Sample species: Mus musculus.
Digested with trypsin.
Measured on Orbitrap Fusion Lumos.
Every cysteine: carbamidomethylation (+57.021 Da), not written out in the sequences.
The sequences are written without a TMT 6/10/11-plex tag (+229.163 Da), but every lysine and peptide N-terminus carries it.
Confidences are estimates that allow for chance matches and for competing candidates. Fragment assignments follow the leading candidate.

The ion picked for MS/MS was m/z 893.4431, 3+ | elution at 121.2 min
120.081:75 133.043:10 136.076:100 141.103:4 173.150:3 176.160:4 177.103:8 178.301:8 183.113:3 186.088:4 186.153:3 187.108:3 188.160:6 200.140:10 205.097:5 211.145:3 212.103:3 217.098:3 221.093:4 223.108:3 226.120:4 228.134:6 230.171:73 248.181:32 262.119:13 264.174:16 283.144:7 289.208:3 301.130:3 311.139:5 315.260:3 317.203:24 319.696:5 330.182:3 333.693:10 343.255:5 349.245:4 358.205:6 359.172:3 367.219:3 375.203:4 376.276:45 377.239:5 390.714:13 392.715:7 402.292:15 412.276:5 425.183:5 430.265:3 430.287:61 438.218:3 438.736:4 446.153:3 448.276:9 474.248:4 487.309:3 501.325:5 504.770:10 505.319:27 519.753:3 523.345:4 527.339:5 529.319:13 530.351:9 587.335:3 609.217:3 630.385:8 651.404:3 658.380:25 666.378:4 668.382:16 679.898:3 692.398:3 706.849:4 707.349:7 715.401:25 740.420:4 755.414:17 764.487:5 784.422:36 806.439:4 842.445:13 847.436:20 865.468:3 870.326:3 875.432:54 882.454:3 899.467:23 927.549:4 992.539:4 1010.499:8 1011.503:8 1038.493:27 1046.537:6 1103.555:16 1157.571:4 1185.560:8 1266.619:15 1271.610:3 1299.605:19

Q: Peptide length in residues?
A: Peptide length = 19 residues.

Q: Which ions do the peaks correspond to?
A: {"y1 +K": 376.28, "y2 +E": 505.32, "y3 +Y": 668.38, "y4 +S": 755.41, "y5 +S": 842.45, "y6 +G": 899.47, "y7 +F": 1046.54, "y8 +G": 1103.56, "y9 +Y": 1266.62, "b1 +S": 317.20, "b2 +L": 430.29, "b3 +P": 527.34, "b4 +M": 658.38, "b5 +G": 715.40, "b6 +C": 875.43, "b7 +Y": 1038.49, "b8 +F": 1185.56, "b9 +N": 1299.61, "y2-H2O": 487.31, "b2-H2O": 412.28, "a1": 289.21, "a2": 402.29, "a4": 630.39, "a6": 847.44, "a7": 1010.50, "a8": 1157.57, "a9": 1271.61, "int(GF-CO)": 177.10, "int(NI-CO)": 200.14, "int(GF)": 205.10, "int(LP)": 211.15, "int(YG)": 221.09, "int(NI)": 228.13, "int(FN)": 262.12, "int(YF-CO)": 283.14, "int(YF)": 311.14, "int(FNI)": 375.20, "int(YFN)": 425.18, "int(PMGC)": 446.15, "int(PMGCY)": 609.22, "imm(F)": 120.08, "imm(C(cam))": 133.04, "imm(Y)": 136.08, "whole tag": 230.17, "a7 13C": 1011.50}

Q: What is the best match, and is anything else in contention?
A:
1. SLPMGCYFNIYGFGSSYEK, confident

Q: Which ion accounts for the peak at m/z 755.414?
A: The peak at m/z 755.414 is assigned to y4, which represents the last 4 residues (SYEK), charge 1+.